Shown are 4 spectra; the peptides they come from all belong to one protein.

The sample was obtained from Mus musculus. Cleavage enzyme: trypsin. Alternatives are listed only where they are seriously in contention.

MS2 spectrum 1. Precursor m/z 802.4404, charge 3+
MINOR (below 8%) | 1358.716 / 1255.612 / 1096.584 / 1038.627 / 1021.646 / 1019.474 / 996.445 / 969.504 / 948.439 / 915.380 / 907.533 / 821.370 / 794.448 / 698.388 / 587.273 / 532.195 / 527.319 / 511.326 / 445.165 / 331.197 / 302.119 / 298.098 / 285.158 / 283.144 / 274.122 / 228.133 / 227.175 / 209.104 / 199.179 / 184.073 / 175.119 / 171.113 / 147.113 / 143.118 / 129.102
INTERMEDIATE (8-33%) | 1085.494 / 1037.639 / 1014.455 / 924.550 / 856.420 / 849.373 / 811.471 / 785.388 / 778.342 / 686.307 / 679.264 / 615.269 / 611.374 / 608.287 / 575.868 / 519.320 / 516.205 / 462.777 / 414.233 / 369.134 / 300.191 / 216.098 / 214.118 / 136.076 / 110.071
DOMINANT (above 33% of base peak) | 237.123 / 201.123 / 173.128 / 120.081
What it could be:
1. TVVNINGIILLAVAVFC[+57.0215]HAYFA, 99%
Ion assignments:
110.071 imm. H
120.081 imm. F
136.076 imm. Y
143.118 internal-GI-CO
171.113 internal-GI
173.128 a2
199.179 internal-II-CO
201.123 b2
209.104 internal-HA
214.118 internal-VN
227.175 internal-II
228.133 internal-NI
237.123 y2
285.158 internal-ING
298.098 internal-C[+57.0215]H
300.191 b3
369.134 internal-C[+57.0215]HA
414.233 b4
445.165 internal-FC[+57.0215]H
516.205 internal-FC[+57.0215]HA
527.319 b5
532.195 internal-C[+57.0215]HAY
608.287 y5
698.388 b7
794.448 b8-NH3
811.471 b8
907.533 b9-NH3
915.380 y7
924.550 b9
1014.455 y8
1037.639 b10
1085.494 y9
1255.612 y11

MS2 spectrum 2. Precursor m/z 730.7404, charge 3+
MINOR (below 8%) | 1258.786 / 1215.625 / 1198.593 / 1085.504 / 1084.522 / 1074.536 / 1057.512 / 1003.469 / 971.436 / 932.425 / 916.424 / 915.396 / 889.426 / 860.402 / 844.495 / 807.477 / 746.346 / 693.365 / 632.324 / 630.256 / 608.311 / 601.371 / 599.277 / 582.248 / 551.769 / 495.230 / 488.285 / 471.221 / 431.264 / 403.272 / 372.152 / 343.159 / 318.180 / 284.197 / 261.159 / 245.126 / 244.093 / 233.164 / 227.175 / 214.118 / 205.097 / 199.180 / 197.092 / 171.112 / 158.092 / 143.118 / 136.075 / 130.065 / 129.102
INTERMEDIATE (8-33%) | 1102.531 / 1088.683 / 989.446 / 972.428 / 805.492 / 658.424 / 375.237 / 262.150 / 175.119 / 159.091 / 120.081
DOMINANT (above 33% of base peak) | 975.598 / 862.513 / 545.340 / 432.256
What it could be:
1. VNEQGAFWGLILGFLIGISR, 99%
Ion assignments:
120.081 imm. F
143.118 internal-GL-CO
158.092 y1-NH3
159.091 imm. W
171.112 internal-GL
175.119 y1
197.092 b2-NH3
199.180 internal-LI-CO
205.097 internal-GF
214.118 b2
227.175 internal-LI
233.164 internal-FL-CO
244.093 internal-NE
245.126 y2-NH3
261.159 internal-FL
262.150 y2
284.197 internal-GLI
318.180 internal-LGF
343.159 b3
372.152 internal-NEQ
375.237 y3
431.264 internal-ILGF
432.256 y4
471.221 b4
545.340 y5
582.248 b6-NH3
599.277 b6
658.424 y6
746.346 b7
805.492 y7
862.513 y8
915.396 b8-NH3
932.425 b8
971.436 b9-H2O
972.428 b9-NH3
975.598 y9
989.446 b9
1074.536 a10
1084.522 b10-H2O
1085.504 b10-NH3
1088.683 y10
1102.531 b10
1198.593 b11-NH3
1215.625 b11
1258.786 y12

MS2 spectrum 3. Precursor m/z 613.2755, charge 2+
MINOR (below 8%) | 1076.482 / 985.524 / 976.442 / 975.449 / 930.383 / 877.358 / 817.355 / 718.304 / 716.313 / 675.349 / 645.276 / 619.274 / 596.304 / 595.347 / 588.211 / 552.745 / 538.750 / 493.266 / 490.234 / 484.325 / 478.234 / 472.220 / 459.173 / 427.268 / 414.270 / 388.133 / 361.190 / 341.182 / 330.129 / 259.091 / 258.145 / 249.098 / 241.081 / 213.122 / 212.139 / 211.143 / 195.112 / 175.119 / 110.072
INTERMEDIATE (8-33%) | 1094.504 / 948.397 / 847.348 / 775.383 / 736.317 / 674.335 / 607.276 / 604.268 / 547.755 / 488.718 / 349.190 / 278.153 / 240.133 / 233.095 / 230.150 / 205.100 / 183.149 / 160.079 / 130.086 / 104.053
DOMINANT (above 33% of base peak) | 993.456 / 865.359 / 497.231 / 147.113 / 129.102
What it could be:
1. MTKEEEEAMK, 99%
Ion assignments:
104.053 imm. M
129.102 y1-H2O
130.086 y1-NH3
147.113 y1
205.100 a2
212.139 internal-TK-H2O
230.150 internal-TK
233.095 b2
240.133 internal-KE-H2O
241.081 internal-EE-H2O
258.145 internal-KE
259.091 internal-EE
278.153 y2
330.129 internal-EEA
349.190 y3
361.190 b3
388.133 internal-EEE
459.173 internal-EEEA
472.220 b4-H2O
478.234 y4
488.718 y8-NH3++
490.234 b4
497.231 y8++
538.750 y9-H2O++
547.755 y9++
604.268 precursor-H2O++
607.276 y5
619.274 b5
718.304 y6-H2O
736.317 y6
847.348 y7-H2O
865.359 y7
877.358 b7
930.383 b8-H2O
948.397 b8
975.449 y8-H2O
993.456 y8
1076.482 y9-H2O
1094.504 y9

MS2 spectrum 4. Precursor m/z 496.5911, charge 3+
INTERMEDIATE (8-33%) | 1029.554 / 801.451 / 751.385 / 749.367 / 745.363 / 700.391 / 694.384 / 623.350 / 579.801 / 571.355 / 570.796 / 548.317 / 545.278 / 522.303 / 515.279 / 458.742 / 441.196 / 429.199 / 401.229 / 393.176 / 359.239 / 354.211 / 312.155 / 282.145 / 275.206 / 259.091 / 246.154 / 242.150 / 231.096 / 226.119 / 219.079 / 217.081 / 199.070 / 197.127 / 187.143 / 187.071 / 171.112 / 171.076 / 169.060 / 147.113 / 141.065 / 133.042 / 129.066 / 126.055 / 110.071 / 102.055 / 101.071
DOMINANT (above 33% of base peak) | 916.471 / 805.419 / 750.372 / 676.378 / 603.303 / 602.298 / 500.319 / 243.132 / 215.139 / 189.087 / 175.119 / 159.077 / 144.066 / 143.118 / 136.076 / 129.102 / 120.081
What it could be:
1. DTIEIDTEAPQKK, 99%
Ion assignments:
101.071 imm. Q
102.055 imm. E
129.102 y1-H2O
147.113 y1
189.087 a2
199.070 b2-H2O
217.081 b2
242.150 y4-NH3++
275.206 y2
312.155 b3-H2O
354.211 internal-PQK
401.229 y7++
441.196 b4-H2O
458.742 y8++
500.319 y4
515.279 y9++
570.796 y10-H2O++
571.355 y5
579.801 y10++
700.391 y6
801.451 y7
916.471 y8
1029.554 y9

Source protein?
Sodium/glucose cotransporter 1 (Slc5a1, Q8C3K6).

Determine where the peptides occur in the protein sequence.
VNEQGAFWGLILGFLIGISR (480-499), DTIEIDTEAPQKK (587-599), MTKEEEEAMK (621-630), TVVNINGIILLAVAVFCHAYFA (644-665).

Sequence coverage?
Of the 665 residues in the protein, the peptides cover 65, or 10%.